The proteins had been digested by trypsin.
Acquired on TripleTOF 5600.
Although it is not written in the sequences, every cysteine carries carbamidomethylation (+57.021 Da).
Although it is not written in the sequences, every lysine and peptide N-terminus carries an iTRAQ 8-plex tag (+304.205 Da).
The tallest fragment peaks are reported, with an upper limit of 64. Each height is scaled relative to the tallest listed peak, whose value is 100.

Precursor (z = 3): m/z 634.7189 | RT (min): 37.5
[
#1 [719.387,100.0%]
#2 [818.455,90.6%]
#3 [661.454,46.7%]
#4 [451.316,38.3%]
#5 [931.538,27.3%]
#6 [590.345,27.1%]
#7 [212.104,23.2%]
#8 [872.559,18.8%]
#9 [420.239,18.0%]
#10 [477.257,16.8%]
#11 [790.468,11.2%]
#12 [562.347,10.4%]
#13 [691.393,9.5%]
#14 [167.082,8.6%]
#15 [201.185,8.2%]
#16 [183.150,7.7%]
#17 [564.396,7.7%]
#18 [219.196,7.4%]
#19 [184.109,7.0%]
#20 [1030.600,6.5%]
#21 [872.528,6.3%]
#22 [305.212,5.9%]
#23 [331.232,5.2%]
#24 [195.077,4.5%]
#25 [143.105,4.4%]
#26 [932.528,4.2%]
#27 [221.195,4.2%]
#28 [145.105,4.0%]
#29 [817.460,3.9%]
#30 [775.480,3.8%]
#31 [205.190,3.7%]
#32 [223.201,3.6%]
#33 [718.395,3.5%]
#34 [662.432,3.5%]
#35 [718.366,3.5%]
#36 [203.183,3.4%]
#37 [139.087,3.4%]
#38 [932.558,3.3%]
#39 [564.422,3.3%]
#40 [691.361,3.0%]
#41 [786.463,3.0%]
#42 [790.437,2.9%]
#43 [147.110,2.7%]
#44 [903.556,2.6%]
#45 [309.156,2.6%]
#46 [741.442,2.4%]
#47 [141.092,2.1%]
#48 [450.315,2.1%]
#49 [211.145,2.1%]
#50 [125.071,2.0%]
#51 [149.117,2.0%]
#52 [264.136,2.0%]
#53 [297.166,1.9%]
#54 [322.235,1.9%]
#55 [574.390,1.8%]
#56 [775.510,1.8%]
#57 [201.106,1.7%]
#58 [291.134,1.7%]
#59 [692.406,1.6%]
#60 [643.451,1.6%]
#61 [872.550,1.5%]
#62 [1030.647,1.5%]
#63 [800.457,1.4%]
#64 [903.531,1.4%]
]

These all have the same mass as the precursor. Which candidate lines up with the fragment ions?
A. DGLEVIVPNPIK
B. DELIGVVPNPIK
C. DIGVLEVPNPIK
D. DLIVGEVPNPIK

The answer is DGLEVIVPNPIK, option A.

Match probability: 99%
Annotated peaks: 451.316 = y1, 564.396 = y2, 661.454 = y3, 331.232 = y3(2+), 872.550 = y5, 420.239 = b1, 477.257 = b2, 590.345 = b3, 719.387 = b4, 818.455 = b5, 931.538 = b6, 1030.600 = b7, 562.347 = a3, 691.393 = a4, 183.150 = int(PI-28), 184.109 = int(PN-28), 211.145 = int(PI), 212.104 = int(PN), 309.156 = int(PNP), 305.212 = whole tag